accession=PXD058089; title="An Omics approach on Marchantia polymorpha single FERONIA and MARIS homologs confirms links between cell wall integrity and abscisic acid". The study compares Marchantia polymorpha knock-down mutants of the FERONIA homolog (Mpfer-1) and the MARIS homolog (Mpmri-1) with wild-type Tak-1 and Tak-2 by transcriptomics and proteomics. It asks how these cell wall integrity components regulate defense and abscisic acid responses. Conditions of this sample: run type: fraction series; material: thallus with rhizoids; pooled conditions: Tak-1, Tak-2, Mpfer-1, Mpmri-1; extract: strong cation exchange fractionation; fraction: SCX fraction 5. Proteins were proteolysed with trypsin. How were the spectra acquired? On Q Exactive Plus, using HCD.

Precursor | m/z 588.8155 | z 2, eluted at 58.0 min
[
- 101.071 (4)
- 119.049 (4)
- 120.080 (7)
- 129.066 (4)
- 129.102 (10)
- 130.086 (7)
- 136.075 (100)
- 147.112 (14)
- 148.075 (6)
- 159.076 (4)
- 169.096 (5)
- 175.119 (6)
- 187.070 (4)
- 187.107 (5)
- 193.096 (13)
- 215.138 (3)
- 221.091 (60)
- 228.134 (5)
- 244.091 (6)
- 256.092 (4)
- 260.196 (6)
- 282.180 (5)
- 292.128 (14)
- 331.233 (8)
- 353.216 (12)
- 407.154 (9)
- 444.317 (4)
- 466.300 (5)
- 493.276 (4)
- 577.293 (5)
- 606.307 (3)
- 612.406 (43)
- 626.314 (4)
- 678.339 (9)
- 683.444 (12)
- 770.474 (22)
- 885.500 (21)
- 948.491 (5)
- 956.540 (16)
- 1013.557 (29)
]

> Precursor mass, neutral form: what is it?
Subtract 1.00728 from the m/z and multiply the result by 2: 1175.616 Da.

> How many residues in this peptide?
Its length is 12 residues.

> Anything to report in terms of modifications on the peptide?
No, there is none to report.

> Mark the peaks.
147.112 is y1+ +K | 260.196 is y2+ +I | 331.233 is y3+ +A | 444.317 is y4+ +L | 612.406 is y6+ +PA | 683.444 is y7+ +A | 770.474 is y8+ +S | 885.500 is y9+ +D | 956.540 is y10+ +A | 1013.557 is y11+ +G | 221.091 is b2+ +YG | 292.128 is b3+ +A | 407.154 is b4+ +D | 129.102 is y1-H2O+ | 130.086 is y1-NH3+ | 193.096 is a2+ | 101.071 is int GA-CO | 129.066 is int GA | 159.076 is int SA | 169.096 is int AP | 187.070 is int AD | 244.091 is int GAD | 282.180 is int PAL | 353.216 is int APAL | 466.300 is int PALAI | 136.075 is imm Y

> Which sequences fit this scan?
1. YGADSAPALAIK - confident, 99%

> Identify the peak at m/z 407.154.
The peak at m/z 407.154 belongs to b4+, i.e. the first 4 residues (YGAD), charge 1+.

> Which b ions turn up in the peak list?
b2, b3 and b4.

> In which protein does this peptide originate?
Photosystem I reaction center subunit III (AXG93_3661s1310, A0A176VMU7), residues 151 to 162.

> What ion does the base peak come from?
Ion imm Y is the peak at m/z 136.075: the immonium ion of tyrosine.